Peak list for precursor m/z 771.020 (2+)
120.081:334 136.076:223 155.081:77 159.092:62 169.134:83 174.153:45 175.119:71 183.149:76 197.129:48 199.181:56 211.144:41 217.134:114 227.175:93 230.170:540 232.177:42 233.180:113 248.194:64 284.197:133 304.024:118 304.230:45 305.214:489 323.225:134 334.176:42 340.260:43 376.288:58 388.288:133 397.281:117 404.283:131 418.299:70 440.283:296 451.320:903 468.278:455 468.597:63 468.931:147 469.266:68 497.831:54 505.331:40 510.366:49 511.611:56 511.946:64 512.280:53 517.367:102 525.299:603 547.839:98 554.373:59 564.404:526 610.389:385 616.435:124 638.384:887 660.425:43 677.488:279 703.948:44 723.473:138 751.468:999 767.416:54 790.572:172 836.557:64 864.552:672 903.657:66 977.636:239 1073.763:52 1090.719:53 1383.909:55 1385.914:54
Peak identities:
- y1, 451.32
- y2, 564.40
- y3, 677.49
- y4, 790.57
- y5, 903.66
- y7, 1073.76
- b1, 468.28
- b2, 525.30
- b3, 638.38
- b4, 751.47
- b5, 864.55
- b6, 977.64
- b7, 1090.72
- a1, 440.28
- a3, 610.39
- a4, 723.47
- a5, 836.56
- int. LL-CO, 199.18
- int. LL, 227.18
- int. GLL, 284.20
- int. LLL, 340.26
- int. GLLL, 397.28
- imm Y, 136.08
- intact tag, 305.21
Plausible peptides:
  (+304.21)-YGLLLLLK(+304.21) (0.99)
Modified residues: a TMTpro tag on the N-terminus and a TMTpro tag on K8
Bond coverage: 7 of 7
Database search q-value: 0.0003
Order taken from the database: none

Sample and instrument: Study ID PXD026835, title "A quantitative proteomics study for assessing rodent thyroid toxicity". This sample is of Rattus norvegicus origin. Conditions of this sample: strain: Wistar (RjHan:WI), male; material: liver; fraction: 1. Digestion enzyme: trypsin. Instrument used: Q Exactive HF. Fragmentation used: HCD.